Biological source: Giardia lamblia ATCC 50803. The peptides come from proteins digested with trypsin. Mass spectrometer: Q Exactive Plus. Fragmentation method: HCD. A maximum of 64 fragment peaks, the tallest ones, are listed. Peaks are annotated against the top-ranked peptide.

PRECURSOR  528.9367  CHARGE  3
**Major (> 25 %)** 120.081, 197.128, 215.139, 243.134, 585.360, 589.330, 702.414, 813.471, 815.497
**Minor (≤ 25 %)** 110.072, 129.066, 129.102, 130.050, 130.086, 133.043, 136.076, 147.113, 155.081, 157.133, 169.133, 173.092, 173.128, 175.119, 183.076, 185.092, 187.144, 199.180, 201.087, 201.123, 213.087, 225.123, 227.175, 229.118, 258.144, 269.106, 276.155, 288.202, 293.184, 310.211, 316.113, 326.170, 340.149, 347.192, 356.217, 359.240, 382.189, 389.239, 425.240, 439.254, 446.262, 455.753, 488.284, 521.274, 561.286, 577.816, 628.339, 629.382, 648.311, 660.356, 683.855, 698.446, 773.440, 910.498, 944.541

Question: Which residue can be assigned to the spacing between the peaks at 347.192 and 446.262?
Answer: The gap is 99.070, which matches valine (V), residue mass 99.068.

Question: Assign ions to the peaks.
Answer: 147.113: y1+ +K | 276.155: y2+ +E | 347.192: y3+ +A | 446.262: y4+ +V | 561.286: y5+ +D | 660.356: y6+ +V | 773.440: y7+ +I | 910.498: y8+ +H | 455.753: y8++ | 521.274: y9++ +M | 577.816: y10++ +L | 628.339: y11++ +T | 201.087: b2+ +EA | 129.102: y1-H2O+ | 130.086: y1-NH3+ | 258.144: y2-H2O+ | 683.855: y12-H2O++ | 183.076: b2-H2O+ | 173.092: a2+ | 110.072: immonium H

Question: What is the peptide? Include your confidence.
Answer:
- EAETLMHIVDVAEK: 99%
Likely also present: IELITEALR, 2+, precursor 529.32. Ions: 175.119: y1+ | 243.134: b2+ | 288.202: y2+ | 356.217: b3+ | 359.240: y3+ | 488.284: y4+ | 589.330: y5+ | 702.414: y6+ | 815.497: y7+ | 944.541: y8+